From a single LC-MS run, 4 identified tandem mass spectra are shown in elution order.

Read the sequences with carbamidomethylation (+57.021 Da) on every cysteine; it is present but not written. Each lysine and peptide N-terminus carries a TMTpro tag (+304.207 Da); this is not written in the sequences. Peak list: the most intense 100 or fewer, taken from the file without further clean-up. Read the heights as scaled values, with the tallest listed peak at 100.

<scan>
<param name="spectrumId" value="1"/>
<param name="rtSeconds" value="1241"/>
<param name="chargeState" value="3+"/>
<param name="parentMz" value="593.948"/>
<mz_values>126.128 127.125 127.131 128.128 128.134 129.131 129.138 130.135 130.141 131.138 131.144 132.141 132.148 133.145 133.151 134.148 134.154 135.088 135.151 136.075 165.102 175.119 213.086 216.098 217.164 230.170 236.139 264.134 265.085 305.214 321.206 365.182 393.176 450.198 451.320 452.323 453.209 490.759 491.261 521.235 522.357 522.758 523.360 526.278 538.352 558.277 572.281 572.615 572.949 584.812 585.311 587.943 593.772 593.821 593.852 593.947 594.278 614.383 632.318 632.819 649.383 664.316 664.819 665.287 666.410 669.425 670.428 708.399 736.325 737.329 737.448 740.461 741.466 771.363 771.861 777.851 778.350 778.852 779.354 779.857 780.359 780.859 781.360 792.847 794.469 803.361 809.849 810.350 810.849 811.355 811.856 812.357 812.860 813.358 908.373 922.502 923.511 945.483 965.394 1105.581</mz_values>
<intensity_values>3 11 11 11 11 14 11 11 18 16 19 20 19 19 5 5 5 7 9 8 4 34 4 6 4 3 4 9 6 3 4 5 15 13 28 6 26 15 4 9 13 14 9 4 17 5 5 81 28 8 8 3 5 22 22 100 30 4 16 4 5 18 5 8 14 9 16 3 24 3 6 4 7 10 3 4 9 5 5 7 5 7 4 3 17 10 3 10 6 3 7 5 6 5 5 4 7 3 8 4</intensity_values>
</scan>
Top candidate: RYTM(+15.99)GDAPDYDR (confidence 99%)
Chemical formula: C69[13C]7H115N19[15N]2O26S
Explained intensity: 56%
Peaks accounted for: 593.947: p+++, 572.615: p-CH4SO+++, 175.119: y1+, 594.278: p+++ isotope, 572.949: p-CH4SO+++ isotope, 453.209: y3+, 736.325: y6+, 132.141: tag reporter, 132.148: tag reporter, 133.145: tag reporter, 131.144: tag reporter, 130.141: tag reporter, 664.316: b9++, 131.138: tag reporter, 522.758: b6++, 129.131: tag reporter, 130.135: tag reporter, 127.125: tag reporter, 128.128: tag reporter, 128.134: tag reporter, 127.131: tag reporter, 129.138: tag reporter, 803.361: b11++, 135.151: tag reporter, 665.287: y5+, 136.075: imm(Y), 134.148: tag reporter, 134.154: tag reporter, 133.151: tag reporter, 908.373: y8+, 558.277: b7++, 664.819: b9++ isotope, 708.399: b3-NH3+, 737.329: y6+ isotope, 587.943: p-H2O+++, 126.128: tag reporter, 305.214: whole tag

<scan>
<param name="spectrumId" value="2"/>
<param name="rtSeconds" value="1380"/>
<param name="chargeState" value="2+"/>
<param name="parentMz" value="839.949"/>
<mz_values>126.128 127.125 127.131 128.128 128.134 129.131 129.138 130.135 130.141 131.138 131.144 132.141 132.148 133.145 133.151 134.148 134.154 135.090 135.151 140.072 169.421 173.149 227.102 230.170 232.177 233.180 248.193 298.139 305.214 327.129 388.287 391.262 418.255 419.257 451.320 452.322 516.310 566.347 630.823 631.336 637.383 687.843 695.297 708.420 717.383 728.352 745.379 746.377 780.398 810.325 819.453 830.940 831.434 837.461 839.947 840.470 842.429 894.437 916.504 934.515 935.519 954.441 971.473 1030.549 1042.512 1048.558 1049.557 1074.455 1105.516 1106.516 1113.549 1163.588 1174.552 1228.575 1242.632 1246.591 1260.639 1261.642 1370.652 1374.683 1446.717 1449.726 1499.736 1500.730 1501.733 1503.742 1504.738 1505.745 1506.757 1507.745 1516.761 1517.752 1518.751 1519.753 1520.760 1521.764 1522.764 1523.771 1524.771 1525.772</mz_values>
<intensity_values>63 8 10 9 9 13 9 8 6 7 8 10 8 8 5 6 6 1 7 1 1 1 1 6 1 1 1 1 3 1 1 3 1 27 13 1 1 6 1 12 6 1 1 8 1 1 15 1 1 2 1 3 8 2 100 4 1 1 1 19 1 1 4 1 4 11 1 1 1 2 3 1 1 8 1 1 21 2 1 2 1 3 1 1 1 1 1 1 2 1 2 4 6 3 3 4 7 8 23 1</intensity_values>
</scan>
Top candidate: NPDNPEAADK (confidence 99%)
Chemical formula: C59[13C]14H117N15[15N]4O25
Explained intensity: 83%
Peaks accounted for: 839.947: p++, 126.128: tag reporter, 419.257: b1+, 1260.639: y9+, 934.515: y6+, 745.379: b4+, 451.320: y1+, 129.131: tag reporter, 631.336: b3+, 1048.558: y7+, 127.131: tag reporter, 132.141: tag reporter, 128.128: tag reporter, 129.138: tag reporter, 128.134: tag reporter, 831.434: p-NH3++, 131.144: tag reporter, 130.135: tag reporter, 127.125: tag reporter, 708.420: y4+, 1228.575: b9+, 133.145: tag reporter, 132.148: tag reporter, 135.151: tag reporter, 131.138: tag reporter, 637.383: y3+, 130.141: tag reporter, 134.154: tag reporter, 566.347: y2+, 134.148: tag reporter, 133.151: tag reporter, 971.473: b6+, 1042.512: b7+, 391.262: a1+, 305.214: whole tag, 830.940: p-H2O++, 1113.549: b8+, 1261.642: y9+ isotope, 837.461: y5+, 717.383: a4+, 516.310: b2+, 327.129: int PDN, 1242.632: y9-H2O+, 630.823: y9++, 1049.557: y7+ isotope, 1163.588: y8+, 935.519: y6+ isotope, 916.504: y6-H2O+, 728.352: b4-NH3+, 452.322: y1+ isotope, 746.377: b4+ isotope, 1030.549: y7-H2O+, 298.139: int PEA, 954.441: b6-NH3+, 227.102: int PE, 842.429: b5+, 819.453: y5-H2O+

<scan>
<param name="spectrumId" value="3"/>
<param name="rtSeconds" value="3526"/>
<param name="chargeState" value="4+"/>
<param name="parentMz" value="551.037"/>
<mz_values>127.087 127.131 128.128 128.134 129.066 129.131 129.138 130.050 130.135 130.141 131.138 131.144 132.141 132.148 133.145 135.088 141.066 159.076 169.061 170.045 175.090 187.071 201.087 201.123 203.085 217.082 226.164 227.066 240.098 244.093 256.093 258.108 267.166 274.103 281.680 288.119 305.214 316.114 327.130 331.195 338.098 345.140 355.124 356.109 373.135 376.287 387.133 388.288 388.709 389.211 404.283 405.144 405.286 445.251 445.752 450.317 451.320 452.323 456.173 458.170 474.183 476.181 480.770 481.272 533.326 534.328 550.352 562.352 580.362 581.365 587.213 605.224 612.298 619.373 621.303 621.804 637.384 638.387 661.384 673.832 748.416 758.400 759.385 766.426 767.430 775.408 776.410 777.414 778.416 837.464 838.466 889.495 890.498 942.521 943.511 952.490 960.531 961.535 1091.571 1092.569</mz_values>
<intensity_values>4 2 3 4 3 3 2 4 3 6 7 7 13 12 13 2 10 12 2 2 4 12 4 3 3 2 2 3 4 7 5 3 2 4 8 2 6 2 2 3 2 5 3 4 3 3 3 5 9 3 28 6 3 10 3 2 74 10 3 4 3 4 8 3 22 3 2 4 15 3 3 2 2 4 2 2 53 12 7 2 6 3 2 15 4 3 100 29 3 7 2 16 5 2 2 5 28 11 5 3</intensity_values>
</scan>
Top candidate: VEQDLAMGTDAEGEK (confidence 99%)
Chemical formula: C80[13C]14H155N19[15N]4O34S
Explained intensity: 86%
Peaks accounted for: 776.410: b4+, 451.320: y1+, 637.384: y3+, 777.414: b4+ isotope, 404.283: b1+, 960.531: b6+, 533.326: b2+, 889.495: b5+, 766.426: y4+, 580.362: y2+, 132.141: tag reporter, 133.145: tag reporter, 132.148: tag reporter, 638.387: y3+ isotope, 187.071: int DA, 159.076: int GT, 961.535: b6+ isotope, 452.323: y1+ isotope, 141.066: int GT-H2O, 281.680: y2-H2O++, 244.093: int QD, 131.138: tag reporter, 131.144: tag reporter, 837.464: y5+, 661.384: b3+, 130.141: tag reporter, 305.214: whole tag, 748.416: y4-H2O+, 405.144: int MGTD, 256.093: int GTD-H2O, 1091.571: b7+, 890.498: b5+ isotope, 952.490: y6+, 345.140: int GTDA, 274.103: int GTD, 175.090: int AM-CO, 767.430: y4+ isotope, 201.087: int AE, 240.098: int EQ-H2O, 562.352: y2-H2O+, 619.373: y3-H2O+, 128.134: tag reporter, 534.328: b2+ isotope, 355.124: int EQD-H2O, 778.416: b4+ 2nd isotope, 405.286: b1+ isotope, 129.131: tag reporter, 758.400: b4-H2O+, 258.108: int EQ, 130.135: tag reporter, 581.365: y2+ isotope, 203.085: int AM, 128.128: tag reporter, 373.135: int EQD, 1092.569: b7+ isotope, 376.287: a1+, 838.466: y5+ isotope, 316.114: int DAE, 942.521: b6-H2O+, 759.385: b4-NH3+, 217.082: int TD, 612.298: y9-H2O++, 226.164: y1++, 621.303: y9++, 288.119: int TDA, 129.138: tag reporter, 127.131: tag reporter, 943.511: b6-NH3+, 621.804: y9++ isotope

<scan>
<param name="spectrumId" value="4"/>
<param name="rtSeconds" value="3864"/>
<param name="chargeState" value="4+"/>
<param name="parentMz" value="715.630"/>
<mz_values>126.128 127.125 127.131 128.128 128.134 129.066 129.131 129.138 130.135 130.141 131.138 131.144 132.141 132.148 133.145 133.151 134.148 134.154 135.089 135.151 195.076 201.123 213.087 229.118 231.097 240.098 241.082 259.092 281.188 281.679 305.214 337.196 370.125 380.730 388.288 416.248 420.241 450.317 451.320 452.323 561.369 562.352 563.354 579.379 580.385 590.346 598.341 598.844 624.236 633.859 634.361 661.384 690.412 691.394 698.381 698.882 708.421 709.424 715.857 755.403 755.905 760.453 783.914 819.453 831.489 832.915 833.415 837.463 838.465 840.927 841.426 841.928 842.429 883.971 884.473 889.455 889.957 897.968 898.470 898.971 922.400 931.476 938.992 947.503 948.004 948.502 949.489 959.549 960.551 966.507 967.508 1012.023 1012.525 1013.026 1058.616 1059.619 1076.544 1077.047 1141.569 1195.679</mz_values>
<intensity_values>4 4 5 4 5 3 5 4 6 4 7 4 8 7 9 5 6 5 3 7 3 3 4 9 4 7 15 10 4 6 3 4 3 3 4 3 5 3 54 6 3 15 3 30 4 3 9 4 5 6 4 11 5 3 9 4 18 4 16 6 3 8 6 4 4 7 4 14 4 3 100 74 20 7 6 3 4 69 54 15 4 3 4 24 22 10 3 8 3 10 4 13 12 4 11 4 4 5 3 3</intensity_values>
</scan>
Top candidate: DLGAVAQVHAENGDIVEEEQK (confidence 99%)
Chemical formula: C110[13C]14H201N29[15N]4O43
Explained intensity: 91%
Peaks accounted for: 841.426: b14++, 841.928: b14++ isotope, 897.968: b15++, 898.470: b15++ isotope, 451.320: y1+, 579.379: y2+, 947.503: b16++, 948.004: b16++ isotope, 842.429: b14++ 2nd isotope, 708.421: y3+, 898.971: b15++ 2nd isotope, 562.352: a3+, 241.082: int EE-H2O, 837.463: y4+, 1012.023: b17++, 1012.525: b17++ isotope, 1058.616: b8+, 661.384: b4+, 259.092: int EE, 948.502: b16++ 2nd isotope, 966.507: y5+, 133.145: tag reporter, 229.118: int DI, 598.341: b9++, 698.381: b11++, 760.453: b5+, 959.549: b7+, 132.141: tag reporter, 132.148: tag reporter, 135.151: tag reporter, 832.915: y12++, 131.138: tag reporter, 755.403: b12++, 633.859: b10++, 134.148: tag reporter, 130.135: tag reporter, 281.679: y2-NH3++, 452.323: y1+ isotope, 783.914: b13++, 1077.047: b18++ isotope, 134.154: tag reporter, 133.151: tag reporter, 420.241: b1+, 690.412: y3-H2O+, 128.134: tag reporter, 129.131: tag reporter, 127.131: tag reporter, 709.424: y3+ isotope, 129.138: tag reporter, 833.415: y12++ isotope, 128.128: tag reporter, 131.144: tag reporter, 130.141: tag reporter, 1013.026: b17++ 2nd isotope, 127.125: tag reporter, 580.385: y2+ isotope, 967.508: y5+ isotope, 838.465: y4+ isotope, 1076.544: b18++, 1059.619: b8+ isotope, 231.097: int EE-CO, 598.844: b9++ isotope, 831.489: b6+, 634.361: b10++ isotope, 819.453: y4-H2O+, 889.957: b15-NH3++ isotope, 698.882: b11++ isotope, 938.992: b16-NH3++, 126.128: tag reporter, 129.066: int GA, 755.905: b12++ isotope, 561.369: y2-H2O+, 305.214: whole tag, 201.123: int DI-CO, 563.354: a3+ isotope, 889.455: b15-NH3++, 960.551: b7+ isotope, 1195.679: b9+, 590.346: b3+, 691.394: y3-NH3+

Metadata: Source organism: Mus musculus. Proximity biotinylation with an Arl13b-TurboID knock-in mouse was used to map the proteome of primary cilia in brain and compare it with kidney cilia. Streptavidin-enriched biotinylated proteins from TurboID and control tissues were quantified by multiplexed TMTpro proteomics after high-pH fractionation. Experimental condition: extract: streptavidin-enriched biotinylated proteins; fraction: fraction 2. Digestion protease: trypsin. The experiment used HCD for fragmentation.